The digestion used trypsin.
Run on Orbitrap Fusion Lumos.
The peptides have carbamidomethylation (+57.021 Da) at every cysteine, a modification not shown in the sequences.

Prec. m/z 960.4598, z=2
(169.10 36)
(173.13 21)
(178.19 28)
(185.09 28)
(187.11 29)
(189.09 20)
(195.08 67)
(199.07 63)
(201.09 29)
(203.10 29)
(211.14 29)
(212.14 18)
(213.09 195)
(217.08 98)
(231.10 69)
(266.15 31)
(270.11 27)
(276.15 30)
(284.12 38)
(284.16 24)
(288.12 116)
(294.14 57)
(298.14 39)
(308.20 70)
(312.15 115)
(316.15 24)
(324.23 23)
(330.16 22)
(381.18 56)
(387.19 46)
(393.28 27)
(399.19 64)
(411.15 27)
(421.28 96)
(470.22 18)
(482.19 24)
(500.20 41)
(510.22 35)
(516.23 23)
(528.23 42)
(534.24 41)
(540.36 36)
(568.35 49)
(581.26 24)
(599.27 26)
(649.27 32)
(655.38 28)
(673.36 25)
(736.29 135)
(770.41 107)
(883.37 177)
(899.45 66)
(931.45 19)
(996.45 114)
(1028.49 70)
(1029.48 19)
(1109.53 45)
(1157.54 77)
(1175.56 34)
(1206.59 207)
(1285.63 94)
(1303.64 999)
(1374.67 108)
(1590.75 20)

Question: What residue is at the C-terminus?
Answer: K = lysine.

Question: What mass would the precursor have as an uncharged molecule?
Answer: Evaluating 2 × (m/z − 1.00728) gives 1918.905 Da.

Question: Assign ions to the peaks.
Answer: 276.15 -> y2; 534.24 -> y4; 649.27 -> y5; 736.29 -> y6; 883.37 -> y7; 996.45 -> y8; 1109.53 -> y9; 1206.59 -> y10; 1303.64 -> y11; 1374.67 -> y12; 1590.75 -> y14; 231.10 -> b2; 330.16 -> b3; 387.19 -> y3-H2O; 516.23 -> y4-H2O; 1285.63 -> y11-H2O; 213.09 -> b2-H2O; 312.15 -> b3-H2O; 399.19 -> b4-H2O; 528.23 -> b5-H2O; 599.27 -> b6-H2O; 203.10 -> a2; 169.10 -> internal AP; 187.11 -> internal VS; 189.09 -> internal SE-CO; 199.07 -> internal SE-H2O; 201.09 -> internal EA; 211.14 -> internal PL; 217.08 -> internal SE; 266.15 -> internal APP; 270.11 -> internal SEA-H2O; 288.12 -> internal SEA; 298.14 -> internal EAP; 308.20 -> internal PPL; 316.15 -> internal VSE; 324.23 -> internal PLL; 421.28 -> internal PPLL; 568.35 -> internal PPLLF; 655.38 -> internal PPLLFS

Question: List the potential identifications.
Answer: ETVSEAPPLLFSDEEEK - 99%

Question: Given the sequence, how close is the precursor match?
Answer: theoretical_mz=960.4597; error=+0.1 ppm.

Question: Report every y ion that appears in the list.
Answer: y2, y4, y5, y6, y7, y8, y9, y10, y11, y12 and y14.

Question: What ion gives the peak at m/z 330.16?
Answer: The peak at m/z 330.16 comes from b3, that is, the first 3 residues (ETV), charge 1+.

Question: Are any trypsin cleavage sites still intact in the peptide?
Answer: None were missed.